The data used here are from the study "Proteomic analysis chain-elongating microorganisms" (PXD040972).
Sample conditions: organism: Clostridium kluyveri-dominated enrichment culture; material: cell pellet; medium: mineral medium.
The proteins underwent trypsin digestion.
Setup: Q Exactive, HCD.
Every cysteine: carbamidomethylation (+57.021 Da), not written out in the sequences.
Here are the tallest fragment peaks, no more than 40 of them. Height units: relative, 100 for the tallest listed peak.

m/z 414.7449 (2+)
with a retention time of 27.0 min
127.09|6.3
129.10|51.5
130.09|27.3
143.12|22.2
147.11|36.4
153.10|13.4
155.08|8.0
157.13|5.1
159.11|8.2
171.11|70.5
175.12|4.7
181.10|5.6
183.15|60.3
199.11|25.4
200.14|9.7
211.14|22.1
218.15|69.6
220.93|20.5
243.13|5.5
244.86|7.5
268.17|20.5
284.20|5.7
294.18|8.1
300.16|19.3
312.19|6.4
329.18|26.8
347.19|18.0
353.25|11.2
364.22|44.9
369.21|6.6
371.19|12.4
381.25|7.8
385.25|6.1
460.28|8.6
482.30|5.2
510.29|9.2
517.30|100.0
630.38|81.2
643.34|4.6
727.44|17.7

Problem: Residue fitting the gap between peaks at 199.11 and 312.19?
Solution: The separation is 113.08, consistent with leucine or isoleucine (L/I) at residue mass 113.08.

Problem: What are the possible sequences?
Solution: TPLGIEAK
Match confidence: very high

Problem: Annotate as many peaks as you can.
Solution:
y1 147.11
y2 218.15
y3 347.19
y4 460.28
y5 517.30
y6 630.38
y7 727.44
y7^2 364.22
b2 199.11
b3 312.19
b4 369.21
b5 482.30
y1-H2O 129.10
y1-NH3 130.09
y2-H2O 200.14
y3-H2O 329.18
b2-H2O 181.10
b3-H2O 294.18
a2 171.11
a3 284.20
int(PL-CO) 183.15
int(PL) 211.14
int(IE) 243.13
int(PLG) 268.17
int(GIE) 300.16
int(GIEA) 371.19
int(PLGI) 381.25
int(PLGIE) 510.29

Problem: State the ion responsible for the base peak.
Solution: The peak at m/z 517.30 belongs to y5, i.e. the last 5 residues (GIEAK), charge 1+.

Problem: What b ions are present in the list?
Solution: b2, b3, b4 and b5.

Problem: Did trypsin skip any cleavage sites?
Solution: Count: 0.

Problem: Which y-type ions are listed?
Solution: y1, y2, y3, y4, y5, y6 and y7.